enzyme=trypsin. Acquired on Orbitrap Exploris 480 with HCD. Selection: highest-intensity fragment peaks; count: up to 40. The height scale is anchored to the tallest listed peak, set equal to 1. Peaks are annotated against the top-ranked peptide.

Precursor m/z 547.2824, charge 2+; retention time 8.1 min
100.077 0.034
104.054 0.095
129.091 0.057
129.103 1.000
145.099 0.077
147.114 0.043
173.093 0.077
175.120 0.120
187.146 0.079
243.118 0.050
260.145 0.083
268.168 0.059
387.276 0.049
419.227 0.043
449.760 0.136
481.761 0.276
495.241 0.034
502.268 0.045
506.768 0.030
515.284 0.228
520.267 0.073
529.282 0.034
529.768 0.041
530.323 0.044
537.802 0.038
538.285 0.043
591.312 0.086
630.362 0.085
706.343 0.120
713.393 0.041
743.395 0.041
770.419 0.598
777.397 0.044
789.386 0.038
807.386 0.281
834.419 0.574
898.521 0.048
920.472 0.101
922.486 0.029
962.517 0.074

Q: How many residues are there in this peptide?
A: It contains 9 residues.

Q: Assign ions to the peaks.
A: immonium M = 104.054, y1 = 175.120, b2-NH3 = 243.118, b2 = 260.145, y3 = 387.276, y8-CH4SO^2 = 449.760, y8^2 = 481.761, parent-CH4SO^2 = 515.284, y5 = 630.362, y7-CH4SO = 770.419, y6 = 777.397, y7 = 834.419, y8-CH4SO = 898.521, y8 = 962.517

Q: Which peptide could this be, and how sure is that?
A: MKGM[+15.9949]NELVR
Confidence: secure, 99%
Other contenders: none

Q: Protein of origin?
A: Nucleoid-associated protein C3Y92_11670 (C3Y92_11670, A0A4V0YQX7, Solidesulfovibrio carbinolicus), residues 1 to 9.

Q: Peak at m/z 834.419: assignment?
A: The peak at m/z 834.419 is assigned to y7, which represents the last 7 residues (GMNELVR), charge 1+.

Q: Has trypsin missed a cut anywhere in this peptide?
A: 1: after K2.